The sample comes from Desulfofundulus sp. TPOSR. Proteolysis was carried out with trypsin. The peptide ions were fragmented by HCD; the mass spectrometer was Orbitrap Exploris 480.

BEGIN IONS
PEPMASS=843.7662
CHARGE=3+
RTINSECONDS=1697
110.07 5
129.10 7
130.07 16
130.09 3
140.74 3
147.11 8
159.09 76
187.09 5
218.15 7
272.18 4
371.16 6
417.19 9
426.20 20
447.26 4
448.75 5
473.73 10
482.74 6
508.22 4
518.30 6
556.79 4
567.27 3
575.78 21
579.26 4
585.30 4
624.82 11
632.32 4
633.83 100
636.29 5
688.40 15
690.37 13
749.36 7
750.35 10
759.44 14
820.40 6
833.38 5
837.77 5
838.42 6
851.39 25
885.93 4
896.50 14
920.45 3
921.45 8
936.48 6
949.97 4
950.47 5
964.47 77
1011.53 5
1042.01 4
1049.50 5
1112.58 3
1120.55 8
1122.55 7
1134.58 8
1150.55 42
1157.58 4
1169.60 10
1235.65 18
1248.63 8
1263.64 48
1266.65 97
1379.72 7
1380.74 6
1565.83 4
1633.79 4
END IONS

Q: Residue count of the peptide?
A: 23 residues long.

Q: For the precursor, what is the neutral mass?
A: From (m/z − 1.00728) × 3 we get 2528.277 Da.

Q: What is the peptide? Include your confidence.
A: {"RMQGYNTLWLPGTDHAGIATQAK": "99%"}

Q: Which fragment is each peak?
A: 110.07 immonium H, 129.10 y1-18, 130.09 y1-17, 147.11 y1, 159.09 immonium W, 218.15 y2, 371.16 internal-PGTD, 417.19 b7-18^2+, 426.20 b7^2+, 447.26 y4, 448.75 y9^2+, 473.73 b8-18^2+, 482.74 b8^2+, 508.22 internal-PGTDH, 518.30 y5, 556.79 y11^2+, 567.27 b9-17^2+, 575.78 b9^2+, 579.26 internal-PGTDHA, 585.30 y12^2+, 624.82 y13-18^2+, 632.32 b10^2+, 633.83 y13^2+, 636.29 b5, 688.40 y7, 690.37 y14^2+, 750.35 b6, 759.44 y8, 833.38 b7-18, 837.77 precursor-18^3+, 851.39 b7, 885.93 b15^2+, 896.50 y9, 921.45 b16^2+, 936.48 a8, 949.97 b17^2+, 950.47 b17^2+ M+1, 964.47 b8, 1011.53 y10, 1042.01 b19^2+, 1112.58 y11, 1122.55 a9, 1150.55 b9, 1169.60 y12, 1235.65 a10, 1248.63 y13-18, 1263.64 b10, 1266.65 y13, 1379.72 y14, 1633.79 b14

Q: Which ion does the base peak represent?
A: m/z 633.83 is assigned as y13^2+, that is, the last 13 residues (PGTDHAGIATQAK), charge 2+.

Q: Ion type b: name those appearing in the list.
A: b5, b6, b7, b8, b9, b10, b14, b15, b16, b17 and b19.

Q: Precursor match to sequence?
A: Against the calculated m/z of 843.7604, the error is +6.9 ppm.

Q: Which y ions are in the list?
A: y1, y2, y4, y5, y7, y8, y9, y10, y11, y12, y13 and y14.